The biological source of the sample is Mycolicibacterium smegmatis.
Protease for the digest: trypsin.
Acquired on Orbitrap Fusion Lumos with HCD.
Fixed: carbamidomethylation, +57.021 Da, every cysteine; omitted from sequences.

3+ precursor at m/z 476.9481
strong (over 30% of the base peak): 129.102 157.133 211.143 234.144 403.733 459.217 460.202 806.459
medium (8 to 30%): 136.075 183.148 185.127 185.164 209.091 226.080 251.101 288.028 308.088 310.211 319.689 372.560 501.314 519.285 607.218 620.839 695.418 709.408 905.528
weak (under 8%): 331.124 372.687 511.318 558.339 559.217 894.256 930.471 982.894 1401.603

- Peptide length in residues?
  Its length is 13 residues.

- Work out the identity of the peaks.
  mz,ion
501.31,y4
319.69,y5^2 +H
709.41,y6 +A
806.46,y7 +P
403.73,y7^2
905.53,y8 +V
558.34,y10^2 +PI
372.56,y10^3
185.13,b2 +AL
157.13,a2
310.21,int(PIV)

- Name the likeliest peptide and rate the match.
  #1 ALEPIVPAHVLNR (99%)